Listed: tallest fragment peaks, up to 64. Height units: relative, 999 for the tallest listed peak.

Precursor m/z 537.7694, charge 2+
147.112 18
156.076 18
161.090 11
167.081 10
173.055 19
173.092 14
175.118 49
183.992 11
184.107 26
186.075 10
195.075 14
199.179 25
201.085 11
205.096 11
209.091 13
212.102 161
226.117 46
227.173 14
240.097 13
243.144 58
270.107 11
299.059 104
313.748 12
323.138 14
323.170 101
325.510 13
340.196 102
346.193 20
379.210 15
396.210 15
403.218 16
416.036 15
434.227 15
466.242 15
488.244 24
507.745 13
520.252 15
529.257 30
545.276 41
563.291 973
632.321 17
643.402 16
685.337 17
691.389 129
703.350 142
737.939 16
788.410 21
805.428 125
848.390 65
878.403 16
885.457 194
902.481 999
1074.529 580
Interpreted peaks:
- 173.055: b(2)
- 175.118: y(1)
- 184.107: int(PN-CO)
- 205.096: int(GF)
- 212.102: int(PN)
- 243.144: int(NK)
- 270.107: b(3)
- 340.196: int(PNK)
- 346.193: y(6)²⁺
- 379.210: y(3)
- 403.218: y(7)²⁺
- 466.242: y(4)
- 529.257: parent-NH3²⁺
- 545.276: y(5)-H2O
- 563.291: y(5)
- 691.389: y(6)
- 805.428: y(7)
- 885.457: y(8)-NH3
- 902.481: y(8)
- 1074.529: parent
Likeliest peptide: GDPNKPSGFR
Confidence: confident
Could also be: none in contention
Molecular formula: C46H71N15O15
Matched intensity: 80%
Taxon: Homo sapiens
Precursor neutral mass: 1073.524 Da
Order not shown by the fragments: G1-D2, G8-F9

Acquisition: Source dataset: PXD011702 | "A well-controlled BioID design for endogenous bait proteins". This sample is of Homo sapiens origin. Conditions of this sample: strain: HCT116; material: cells; treatment: doxorubicin and biotin; dose: doxorubicin 1 µM; biotin 50 µM; time: 24 h; medium: McCoy's 5A with dialyzed FBS; extract: streptavidin enrichment of biotinylated proteins. Enzyme: trypsin. The instrument was Q Exactive. Where isotope peaks gave a fragment's charge, it was converted to its singly charged m/z.